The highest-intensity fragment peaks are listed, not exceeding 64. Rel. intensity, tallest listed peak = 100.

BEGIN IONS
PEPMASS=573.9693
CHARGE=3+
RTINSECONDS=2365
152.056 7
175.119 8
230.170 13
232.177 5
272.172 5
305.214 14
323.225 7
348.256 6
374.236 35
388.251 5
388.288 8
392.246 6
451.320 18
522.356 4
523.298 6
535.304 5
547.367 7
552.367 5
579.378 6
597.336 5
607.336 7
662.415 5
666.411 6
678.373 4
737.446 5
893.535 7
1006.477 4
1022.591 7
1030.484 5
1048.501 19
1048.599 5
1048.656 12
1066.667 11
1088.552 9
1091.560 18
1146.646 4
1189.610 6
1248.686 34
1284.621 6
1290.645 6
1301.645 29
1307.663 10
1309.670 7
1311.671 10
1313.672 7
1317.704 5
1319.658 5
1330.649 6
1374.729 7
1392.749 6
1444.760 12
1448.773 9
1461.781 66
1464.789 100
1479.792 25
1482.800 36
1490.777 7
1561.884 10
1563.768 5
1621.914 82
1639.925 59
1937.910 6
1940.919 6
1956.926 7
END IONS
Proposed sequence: (+304.21)-S(+79.97)PEREASGAK(+304.21) [high, 90%]
Modifications: a TMTpro tag on the N-terminus, phosphorylation on S1 and a TMTpro tag on K10
Formula: C57[13C]14H121N16[15N]4O26P
Monoisotopic mass: 1718.8850 Da
Matched intensity: 11%
Backbone bonds with an ion: 7 of 9
Source protein: NF-kappa-B-activating protein (Nkap, Q9D0F4)
Order not fixed by the main ion series: P2-E3, R4-E5
Fragment assignments:
305.214: intact tag
451.320: y1+
522.356: y2+
579.378: y3+
666.411: y4+
737.446: y5+
1022.591: y7+
1248.686: y9+

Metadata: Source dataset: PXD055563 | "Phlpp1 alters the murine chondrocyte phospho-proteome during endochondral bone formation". The sample material stems from Mus musculus. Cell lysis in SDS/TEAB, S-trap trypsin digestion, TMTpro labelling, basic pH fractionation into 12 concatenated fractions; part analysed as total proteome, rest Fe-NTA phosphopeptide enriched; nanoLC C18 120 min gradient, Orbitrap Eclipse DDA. Sample details: material: chondrocytes; extract: phosphopeptide enriched (Fe-NTA); fraction: 12. The digestion used trypsin.